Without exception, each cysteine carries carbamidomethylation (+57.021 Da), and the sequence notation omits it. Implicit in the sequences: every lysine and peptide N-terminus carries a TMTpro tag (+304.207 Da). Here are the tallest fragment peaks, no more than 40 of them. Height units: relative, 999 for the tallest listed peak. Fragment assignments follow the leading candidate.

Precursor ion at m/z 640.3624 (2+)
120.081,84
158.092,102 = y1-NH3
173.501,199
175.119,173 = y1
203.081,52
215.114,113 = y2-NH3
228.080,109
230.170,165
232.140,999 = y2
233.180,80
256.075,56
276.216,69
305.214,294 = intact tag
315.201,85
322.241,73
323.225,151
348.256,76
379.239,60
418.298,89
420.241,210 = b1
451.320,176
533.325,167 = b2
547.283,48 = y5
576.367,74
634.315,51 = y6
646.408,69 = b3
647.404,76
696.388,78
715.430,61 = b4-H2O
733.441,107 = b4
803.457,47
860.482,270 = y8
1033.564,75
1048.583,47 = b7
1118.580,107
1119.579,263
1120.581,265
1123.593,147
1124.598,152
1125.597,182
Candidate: DLLSISDGR
Estimated probability: 0.99
Elemental formula: C48[13C]7H95N13[15N]2O19
Calculated mass: 1278.7104 Da
Precursor error: -0.1 ppm
Matched intensity: 48%
Cleavages seen: 6 of 8
Protein match: Myeloid leukemia factor 1 (Mlf1, D3ZCQ9)
Residues: 40-48
Measured neutral mass: 1278.710 Da
Stretches of unproven order: I5-D7

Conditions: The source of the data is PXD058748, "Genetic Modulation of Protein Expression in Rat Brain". Species of origin: Rattus norvegicus. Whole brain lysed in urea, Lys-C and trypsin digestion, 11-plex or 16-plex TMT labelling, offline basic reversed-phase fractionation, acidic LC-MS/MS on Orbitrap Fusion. Sample details: material: whole brain. Cleaved with trypsin. Mass spectrometer Orbitrap Fusion, fragmentation HCD.